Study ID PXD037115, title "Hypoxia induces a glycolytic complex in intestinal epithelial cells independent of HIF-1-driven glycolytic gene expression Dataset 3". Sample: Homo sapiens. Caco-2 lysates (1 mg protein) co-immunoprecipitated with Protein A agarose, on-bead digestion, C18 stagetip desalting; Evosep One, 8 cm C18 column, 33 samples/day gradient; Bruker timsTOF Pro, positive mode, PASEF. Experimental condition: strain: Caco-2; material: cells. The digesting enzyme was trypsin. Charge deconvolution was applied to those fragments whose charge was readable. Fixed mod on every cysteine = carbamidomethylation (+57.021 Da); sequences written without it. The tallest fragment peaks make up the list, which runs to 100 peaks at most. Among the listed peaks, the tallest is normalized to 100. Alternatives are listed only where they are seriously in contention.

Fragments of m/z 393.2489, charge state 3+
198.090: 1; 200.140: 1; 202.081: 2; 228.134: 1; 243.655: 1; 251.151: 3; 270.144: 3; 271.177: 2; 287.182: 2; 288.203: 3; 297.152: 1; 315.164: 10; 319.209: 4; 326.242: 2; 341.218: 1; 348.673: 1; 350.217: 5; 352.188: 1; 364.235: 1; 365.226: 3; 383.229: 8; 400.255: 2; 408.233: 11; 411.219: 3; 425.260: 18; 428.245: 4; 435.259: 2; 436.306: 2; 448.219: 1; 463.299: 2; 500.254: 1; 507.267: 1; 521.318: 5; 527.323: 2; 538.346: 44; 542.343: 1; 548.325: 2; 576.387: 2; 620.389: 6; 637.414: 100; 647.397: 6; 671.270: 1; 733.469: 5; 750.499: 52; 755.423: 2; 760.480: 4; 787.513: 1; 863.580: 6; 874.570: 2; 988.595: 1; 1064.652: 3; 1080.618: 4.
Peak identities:
  200.140 NL-CO internal
  202.081 SN internal
  228.134 NL internal
  251.151 LH internal
  271.177 y2-NH3
  288.203 y2
  297.152 b3-H2O
  315.164 b3
  319.209 y5++
  326.242 LIV internal
  341.218 NLI internal
  350.217 VLH internal
  364.235 LHL internal
  400.255 a4
  408.233 y3-NH3
  411.219 b4-NH3
  425.260 y3
  428.245 b4
  463.299 IVLH internal
  521.318 y4-NH3
  538.346 y4
  620.389 y5-NH3
  637.414 y5
  733.469 y6-NH3
  750.499 y6
  863.580 y7
  1064.652 y9
Candidates:
- ISNLIVLHLR | very high, 99%
Elemental formula: C54H96N16O13
Monoisotopic mass: 1176.7343 Da
Error: -8.0 ppm
Explained intensity: 84%
Source protein: DNA replication licensing factor MCM6 (MCM6, Q14566)
Protein's organism: Homo sapiens
Order not fixed by the main ion series: S2-N3, L9-R10